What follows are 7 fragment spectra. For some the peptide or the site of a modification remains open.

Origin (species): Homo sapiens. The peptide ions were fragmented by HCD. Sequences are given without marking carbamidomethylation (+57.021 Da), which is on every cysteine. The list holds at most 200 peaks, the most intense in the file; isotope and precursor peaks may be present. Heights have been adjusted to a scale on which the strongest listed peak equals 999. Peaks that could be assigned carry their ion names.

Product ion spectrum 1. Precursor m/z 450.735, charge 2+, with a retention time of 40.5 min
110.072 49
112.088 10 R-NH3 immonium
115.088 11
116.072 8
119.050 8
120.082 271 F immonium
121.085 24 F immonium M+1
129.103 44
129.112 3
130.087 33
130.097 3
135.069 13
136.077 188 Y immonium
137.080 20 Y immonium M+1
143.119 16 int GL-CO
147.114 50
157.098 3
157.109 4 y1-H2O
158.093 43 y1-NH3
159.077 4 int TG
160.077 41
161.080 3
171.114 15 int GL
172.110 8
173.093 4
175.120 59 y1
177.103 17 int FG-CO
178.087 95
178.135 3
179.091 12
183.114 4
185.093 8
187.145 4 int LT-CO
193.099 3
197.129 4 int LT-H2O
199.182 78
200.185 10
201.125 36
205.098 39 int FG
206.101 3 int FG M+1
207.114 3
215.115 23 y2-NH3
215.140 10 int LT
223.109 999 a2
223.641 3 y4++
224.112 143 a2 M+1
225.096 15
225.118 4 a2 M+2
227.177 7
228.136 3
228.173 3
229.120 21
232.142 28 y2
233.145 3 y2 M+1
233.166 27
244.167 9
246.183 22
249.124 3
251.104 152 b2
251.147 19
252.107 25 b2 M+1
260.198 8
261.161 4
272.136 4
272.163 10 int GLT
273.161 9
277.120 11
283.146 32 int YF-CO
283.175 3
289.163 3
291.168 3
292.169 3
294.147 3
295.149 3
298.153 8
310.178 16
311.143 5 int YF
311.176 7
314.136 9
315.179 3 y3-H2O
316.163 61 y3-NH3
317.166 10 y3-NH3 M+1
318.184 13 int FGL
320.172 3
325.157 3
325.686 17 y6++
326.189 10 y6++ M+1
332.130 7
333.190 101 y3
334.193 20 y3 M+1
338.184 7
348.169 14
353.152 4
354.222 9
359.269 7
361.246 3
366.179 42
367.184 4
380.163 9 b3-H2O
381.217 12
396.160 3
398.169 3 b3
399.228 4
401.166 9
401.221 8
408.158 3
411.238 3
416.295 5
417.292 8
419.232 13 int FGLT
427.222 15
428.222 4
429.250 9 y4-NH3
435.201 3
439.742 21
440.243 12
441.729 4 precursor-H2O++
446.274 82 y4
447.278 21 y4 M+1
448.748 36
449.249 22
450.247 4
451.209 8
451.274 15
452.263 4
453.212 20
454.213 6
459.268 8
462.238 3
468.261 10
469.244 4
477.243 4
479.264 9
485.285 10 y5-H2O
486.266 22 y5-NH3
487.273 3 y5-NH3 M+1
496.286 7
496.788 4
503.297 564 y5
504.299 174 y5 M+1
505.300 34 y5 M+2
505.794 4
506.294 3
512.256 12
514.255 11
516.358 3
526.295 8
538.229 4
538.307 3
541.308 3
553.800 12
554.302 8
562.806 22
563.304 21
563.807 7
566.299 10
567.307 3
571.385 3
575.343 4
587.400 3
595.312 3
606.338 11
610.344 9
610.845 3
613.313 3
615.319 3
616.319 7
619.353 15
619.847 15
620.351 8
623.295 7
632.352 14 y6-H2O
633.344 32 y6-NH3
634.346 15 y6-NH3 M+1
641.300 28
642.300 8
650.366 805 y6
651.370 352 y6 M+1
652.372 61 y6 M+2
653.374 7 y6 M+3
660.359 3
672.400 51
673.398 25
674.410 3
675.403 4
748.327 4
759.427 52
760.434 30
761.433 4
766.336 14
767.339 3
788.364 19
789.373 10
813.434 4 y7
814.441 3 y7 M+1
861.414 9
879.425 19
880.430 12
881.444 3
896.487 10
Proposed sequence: SYFGLTGR (confidence 99%)
Explained intensity: 73% | Species: Homo sapiens | Stretches of unproven order: none

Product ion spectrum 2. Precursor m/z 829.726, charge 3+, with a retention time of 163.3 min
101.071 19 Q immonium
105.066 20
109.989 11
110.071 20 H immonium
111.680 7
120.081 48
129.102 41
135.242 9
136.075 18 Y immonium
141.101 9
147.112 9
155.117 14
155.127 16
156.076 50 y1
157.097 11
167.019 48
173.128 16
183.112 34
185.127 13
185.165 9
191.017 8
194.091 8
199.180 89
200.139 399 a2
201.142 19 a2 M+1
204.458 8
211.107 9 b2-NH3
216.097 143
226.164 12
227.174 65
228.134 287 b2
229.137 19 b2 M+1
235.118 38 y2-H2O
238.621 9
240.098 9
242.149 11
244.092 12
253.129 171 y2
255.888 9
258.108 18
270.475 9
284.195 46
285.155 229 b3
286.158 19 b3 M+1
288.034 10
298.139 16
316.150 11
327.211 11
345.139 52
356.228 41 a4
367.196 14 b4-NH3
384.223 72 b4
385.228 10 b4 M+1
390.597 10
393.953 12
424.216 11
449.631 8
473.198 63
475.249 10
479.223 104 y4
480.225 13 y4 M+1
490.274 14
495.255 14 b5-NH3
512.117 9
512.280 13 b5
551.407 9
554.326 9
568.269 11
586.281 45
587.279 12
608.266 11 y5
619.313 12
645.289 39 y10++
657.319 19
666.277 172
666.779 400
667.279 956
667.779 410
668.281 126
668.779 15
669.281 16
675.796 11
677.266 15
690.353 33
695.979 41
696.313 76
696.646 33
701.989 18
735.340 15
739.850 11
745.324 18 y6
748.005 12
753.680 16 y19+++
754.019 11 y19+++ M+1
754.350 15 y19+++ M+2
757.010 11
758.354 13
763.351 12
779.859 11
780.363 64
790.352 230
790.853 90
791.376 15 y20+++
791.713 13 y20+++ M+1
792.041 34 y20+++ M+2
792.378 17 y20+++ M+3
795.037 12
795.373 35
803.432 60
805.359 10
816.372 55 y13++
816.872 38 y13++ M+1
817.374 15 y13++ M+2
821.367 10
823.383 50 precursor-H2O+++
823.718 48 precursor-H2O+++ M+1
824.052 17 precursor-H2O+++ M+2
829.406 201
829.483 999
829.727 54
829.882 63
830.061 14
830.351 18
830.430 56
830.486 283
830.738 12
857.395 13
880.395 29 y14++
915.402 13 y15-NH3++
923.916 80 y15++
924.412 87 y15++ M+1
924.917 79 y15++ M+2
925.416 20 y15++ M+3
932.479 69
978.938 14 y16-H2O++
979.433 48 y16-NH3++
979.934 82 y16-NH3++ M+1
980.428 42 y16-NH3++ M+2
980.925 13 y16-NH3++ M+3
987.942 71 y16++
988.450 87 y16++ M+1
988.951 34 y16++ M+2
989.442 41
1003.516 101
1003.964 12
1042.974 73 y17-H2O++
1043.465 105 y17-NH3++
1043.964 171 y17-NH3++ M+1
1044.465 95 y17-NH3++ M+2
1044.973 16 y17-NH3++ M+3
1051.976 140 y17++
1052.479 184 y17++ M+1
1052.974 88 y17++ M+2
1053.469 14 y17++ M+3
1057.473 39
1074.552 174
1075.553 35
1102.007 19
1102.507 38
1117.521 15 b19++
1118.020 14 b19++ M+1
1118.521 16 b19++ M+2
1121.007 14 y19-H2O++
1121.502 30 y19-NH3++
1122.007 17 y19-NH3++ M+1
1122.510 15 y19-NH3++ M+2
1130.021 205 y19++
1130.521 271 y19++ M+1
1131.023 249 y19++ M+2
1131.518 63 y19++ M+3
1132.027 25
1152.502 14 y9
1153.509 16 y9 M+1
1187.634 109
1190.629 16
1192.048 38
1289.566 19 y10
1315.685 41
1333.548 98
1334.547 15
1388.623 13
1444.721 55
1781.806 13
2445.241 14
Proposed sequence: NLGVQQSQGWVHYMIHEPEPH picked at isotope +1 (confidence 90%)
Explained intensity: 40% | Species: Homo sapiens | Stretches of unproven order: G9-V11, Y13-I15, P18-E19

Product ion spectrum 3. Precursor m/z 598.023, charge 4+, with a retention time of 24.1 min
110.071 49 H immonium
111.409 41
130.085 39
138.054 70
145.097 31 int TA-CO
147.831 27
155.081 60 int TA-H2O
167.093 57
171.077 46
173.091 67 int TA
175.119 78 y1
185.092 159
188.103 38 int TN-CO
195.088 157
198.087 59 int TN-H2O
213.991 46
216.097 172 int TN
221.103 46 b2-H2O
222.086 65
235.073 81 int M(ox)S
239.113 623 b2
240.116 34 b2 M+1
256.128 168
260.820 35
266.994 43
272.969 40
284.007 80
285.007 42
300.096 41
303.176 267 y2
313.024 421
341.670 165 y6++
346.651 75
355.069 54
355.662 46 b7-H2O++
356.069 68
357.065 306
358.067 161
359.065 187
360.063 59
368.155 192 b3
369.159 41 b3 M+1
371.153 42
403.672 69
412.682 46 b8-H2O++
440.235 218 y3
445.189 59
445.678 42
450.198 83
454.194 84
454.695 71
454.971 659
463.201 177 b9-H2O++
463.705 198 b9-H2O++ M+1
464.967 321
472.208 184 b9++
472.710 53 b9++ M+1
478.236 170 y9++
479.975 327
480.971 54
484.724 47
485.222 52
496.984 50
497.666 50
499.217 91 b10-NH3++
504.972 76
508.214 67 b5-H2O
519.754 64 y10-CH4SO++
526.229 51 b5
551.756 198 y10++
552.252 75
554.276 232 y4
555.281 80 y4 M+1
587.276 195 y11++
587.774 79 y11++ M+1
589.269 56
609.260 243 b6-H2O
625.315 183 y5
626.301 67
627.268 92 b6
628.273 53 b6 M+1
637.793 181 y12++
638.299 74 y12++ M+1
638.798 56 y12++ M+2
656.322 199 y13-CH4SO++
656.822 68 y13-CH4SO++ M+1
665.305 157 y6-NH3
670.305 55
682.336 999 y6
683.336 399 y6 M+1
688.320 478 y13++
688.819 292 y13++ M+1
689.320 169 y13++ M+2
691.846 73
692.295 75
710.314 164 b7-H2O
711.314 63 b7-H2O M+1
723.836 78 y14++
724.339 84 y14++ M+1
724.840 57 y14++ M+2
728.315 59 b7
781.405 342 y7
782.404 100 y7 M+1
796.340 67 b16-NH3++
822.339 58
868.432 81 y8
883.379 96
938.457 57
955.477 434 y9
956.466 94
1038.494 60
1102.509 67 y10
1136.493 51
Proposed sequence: THETGTTNTATTAM(ox)SSVGANHQR (confidence 99%)
Explained intensity: 64% | Species: Homo sapiens | Stretches of unproven order: T1-H2, T4-G5, N8-T9

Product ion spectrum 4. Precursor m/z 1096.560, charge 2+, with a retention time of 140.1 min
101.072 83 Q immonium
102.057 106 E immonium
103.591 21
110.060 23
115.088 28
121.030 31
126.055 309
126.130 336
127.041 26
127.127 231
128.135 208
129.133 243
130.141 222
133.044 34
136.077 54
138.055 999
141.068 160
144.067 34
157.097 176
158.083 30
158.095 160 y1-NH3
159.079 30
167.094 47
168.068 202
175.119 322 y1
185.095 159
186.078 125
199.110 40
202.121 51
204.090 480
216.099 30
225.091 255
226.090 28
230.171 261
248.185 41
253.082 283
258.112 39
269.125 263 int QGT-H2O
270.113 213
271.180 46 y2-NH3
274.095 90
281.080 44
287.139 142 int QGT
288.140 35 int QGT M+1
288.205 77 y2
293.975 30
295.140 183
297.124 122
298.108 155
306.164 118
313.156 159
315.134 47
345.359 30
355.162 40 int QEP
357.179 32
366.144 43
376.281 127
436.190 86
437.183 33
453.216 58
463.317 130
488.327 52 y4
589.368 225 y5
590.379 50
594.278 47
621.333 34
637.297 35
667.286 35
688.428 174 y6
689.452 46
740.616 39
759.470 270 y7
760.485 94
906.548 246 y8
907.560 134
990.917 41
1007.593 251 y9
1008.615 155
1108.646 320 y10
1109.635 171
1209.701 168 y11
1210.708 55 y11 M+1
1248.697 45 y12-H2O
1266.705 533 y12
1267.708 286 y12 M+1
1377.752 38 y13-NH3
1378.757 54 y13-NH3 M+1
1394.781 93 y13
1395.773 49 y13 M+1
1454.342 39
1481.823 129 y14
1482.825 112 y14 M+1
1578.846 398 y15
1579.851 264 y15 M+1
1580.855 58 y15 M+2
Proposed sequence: (ac)-ASRQEPSQGTTTFAVTSILR (confidence 99%)
Explained intensity: 39% | Species: Homo sapiens | Stretches of unproven order: A1-E5, S17-I18

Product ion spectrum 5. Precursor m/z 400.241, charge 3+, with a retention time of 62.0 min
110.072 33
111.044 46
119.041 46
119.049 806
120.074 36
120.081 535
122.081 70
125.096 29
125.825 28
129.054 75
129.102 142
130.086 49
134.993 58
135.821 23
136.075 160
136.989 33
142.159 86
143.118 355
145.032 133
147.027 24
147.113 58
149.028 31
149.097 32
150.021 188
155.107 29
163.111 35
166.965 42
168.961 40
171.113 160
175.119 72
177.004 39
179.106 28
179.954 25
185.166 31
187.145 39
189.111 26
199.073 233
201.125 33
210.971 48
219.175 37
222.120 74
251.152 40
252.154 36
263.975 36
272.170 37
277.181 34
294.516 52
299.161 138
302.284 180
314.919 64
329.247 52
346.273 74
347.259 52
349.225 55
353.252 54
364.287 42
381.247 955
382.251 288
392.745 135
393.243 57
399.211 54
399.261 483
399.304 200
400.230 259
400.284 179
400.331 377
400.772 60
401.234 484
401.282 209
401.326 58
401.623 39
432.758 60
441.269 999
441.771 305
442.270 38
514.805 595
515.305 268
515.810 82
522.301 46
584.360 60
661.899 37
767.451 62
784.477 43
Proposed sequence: unassigned

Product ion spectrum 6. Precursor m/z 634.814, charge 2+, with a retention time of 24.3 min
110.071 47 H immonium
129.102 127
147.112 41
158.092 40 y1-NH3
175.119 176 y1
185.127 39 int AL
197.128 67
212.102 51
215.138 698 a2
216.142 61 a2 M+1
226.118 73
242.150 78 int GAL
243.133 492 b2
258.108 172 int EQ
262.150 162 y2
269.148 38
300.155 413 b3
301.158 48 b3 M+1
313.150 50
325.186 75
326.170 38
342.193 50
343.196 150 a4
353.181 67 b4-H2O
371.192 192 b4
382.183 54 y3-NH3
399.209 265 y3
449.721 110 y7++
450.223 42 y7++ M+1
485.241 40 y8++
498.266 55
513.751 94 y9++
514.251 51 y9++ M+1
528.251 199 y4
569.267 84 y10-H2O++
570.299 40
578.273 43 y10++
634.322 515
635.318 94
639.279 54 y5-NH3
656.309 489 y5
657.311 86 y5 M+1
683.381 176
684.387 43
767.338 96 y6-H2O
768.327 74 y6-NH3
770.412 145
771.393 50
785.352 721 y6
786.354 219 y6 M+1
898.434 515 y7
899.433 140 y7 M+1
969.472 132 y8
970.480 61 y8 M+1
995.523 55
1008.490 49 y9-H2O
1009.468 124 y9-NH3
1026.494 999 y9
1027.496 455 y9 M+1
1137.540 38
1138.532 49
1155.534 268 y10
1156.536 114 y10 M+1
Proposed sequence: LEGALEQEHSR (confidence 99%)
Explained intensity: 82% | Species: Homo sapiens | Stretches of unproven order: none

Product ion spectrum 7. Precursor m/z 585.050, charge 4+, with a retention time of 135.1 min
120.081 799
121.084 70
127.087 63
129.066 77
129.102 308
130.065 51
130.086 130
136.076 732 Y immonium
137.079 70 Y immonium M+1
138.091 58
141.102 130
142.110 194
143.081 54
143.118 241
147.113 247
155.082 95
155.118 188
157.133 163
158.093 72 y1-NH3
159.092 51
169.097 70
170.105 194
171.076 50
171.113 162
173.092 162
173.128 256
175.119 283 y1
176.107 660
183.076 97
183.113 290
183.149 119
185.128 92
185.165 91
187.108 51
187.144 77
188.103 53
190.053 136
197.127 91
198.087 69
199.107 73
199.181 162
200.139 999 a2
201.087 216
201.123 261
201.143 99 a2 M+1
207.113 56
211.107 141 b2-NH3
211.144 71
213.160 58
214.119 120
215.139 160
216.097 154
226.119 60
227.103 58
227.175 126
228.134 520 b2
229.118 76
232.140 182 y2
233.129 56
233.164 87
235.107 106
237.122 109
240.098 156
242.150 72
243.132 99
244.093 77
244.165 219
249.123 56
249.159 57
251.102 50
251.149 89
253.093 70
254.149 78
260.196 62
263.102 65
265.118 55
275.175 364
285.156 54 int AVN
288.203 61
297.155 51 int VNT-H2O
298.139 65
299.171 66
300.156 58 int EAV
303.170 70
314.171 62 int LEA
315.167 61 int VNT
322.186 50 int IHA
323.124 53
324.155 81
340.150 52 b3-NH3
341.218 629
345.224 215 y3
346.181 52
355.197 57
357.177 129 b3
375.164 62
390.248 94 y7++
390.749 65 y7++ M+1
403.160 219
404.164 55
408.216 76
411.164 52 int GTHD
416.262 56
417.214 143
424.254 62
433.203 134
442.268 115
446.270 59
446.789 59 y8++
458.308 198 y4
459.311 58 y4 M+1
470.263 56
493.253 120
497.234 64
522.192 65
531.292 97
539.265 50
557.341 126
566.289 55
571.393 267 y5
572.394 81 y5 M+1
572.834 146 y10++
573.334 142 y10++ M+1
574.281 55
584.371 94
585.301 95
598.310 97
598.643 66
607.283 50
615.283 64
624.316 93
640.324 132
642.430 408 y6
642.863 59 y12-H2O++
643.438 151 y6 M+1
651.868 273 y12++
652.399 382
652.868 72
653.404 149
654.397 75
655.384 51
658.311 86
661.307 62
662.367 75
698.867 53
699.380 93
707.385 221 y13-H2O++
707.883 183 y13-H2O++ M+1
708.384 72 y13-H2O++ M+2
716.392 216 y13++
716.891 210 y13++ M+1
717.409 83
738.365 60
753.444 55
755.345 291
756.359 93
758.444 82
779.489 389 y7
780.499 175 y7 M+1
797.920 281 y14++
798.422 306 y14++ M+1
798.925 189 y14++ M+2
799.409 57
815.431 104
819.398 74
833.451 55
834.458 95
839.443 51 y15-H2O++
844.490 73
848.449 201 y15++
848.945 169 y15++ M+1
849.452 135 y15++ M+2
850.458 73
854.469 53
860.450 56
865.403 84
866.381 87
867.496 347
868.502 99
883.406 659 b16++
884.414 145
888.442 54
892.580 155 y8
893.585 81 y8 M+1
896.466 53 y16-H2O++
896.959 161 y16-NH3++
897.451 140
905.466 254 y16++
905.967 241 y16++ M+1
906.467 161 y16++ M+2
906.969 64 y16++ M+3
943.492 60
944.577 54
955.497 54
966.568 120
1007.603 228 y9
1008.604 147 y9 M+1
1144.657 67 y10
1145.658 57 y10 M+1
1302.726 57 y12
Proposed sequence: NLEAVNTYEGTHDIHALILGR picked at isotope +1 (confidence 70%); NLEAVN(deam)TYEGTHDIHALILGR (confidence 20%)
Species: Homo sapiens